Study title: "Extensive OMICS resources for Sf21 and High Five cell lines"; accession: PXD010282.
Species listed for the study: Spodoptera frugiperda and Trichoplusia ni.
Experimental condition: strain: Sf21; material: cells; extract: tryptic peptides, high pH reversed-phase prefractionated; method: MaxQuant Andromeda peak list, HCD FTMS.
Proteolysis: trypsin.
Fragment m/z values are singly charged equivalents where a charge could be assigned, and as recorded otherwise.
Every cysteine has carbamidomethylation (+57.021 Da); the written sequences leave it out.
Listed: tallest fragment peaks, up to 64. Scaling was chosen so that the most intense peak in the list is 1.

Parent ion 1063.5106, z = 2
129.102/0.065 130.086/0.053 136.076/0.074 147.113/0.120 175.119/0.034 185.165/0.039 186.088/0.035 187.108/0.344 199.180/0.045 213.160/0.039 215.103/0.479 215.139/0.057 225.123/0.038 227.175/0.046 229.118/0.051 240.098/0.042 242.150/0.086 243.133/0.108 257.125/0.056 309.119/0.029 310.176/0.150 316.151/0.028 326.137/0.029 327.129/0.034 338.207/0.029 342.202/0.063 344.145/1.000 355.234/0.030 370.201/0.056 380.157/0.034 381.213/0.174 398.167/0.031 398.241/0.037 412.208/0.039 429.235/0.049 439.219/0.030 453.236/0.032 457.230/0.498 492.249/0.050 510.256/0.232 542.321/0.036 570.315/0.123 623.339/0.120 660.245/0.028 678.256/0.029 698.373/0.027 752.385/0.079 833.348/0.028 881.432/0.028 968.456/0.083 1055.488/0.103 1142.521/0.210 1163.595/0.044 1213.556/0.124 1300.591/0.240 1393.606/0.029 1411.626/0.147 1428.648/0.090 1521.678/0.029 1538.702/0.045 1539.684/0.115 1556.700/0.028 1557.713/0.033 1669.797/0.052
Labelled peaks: y1 +K at 147.113 | y2 +Y at 310.176 | y3 +A at 381.213 | y4 +E at 510.256 | y5 +I at 623.339 | y6 +E at 752.385 | y7 +E at 881.432 | y8 +S at 968.456 | y9 +S at 1055.488 | y10 +S at 1142.521 | y11 +A at 1213.556 | y12 +S at 1300.591 | y13 +Q at 1428.648 | y14 +Q at 1556.700 | y15 +L at 1669.797 | b2 +DV at 215.103 | b3 +E at 344.145 | b4 +L at 457.230 | b5 +L at 570.315 | b6 +Q at 698.373 | y1-H2O at 129.102 | y1-NH3 at 130.086 | y4-H2O at 492.249 | y13-NH3 at 1411.626 | y14-H2O at 1538.702 | y14-NH3 at 1539.684 | b3-H2O at 326.137 | b4-H2O at 439.219 | a2 at 187.108 | a3 at 316.151 | a4 at 429.235 | a5 at 542.321 | int. LL-CO at 199.180 | int. EL-CO at 215.139 | int. EL-H2O at 225.123 | int. LL at 227.175 | int. VE at 229.118 | int. LQ at 242.150 | int. EL at 243.133 | int. QQ at 257.125 | int. VEL at 342.202 | int. LLQ at 355.234 | imm(Y) at 136.076 | y14 iso1 at 1557.713
Top candidate: DVELLQQSASSSEEIEAYK - 0.99
Calculated monoisotopic mass: 2125.0063 Da; Precursor error: +0.2 ppm; Intensity explained: 89%; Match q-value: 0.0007; Taxon: Spodoptera frugiperda; Stretches of unproven order: D1-V2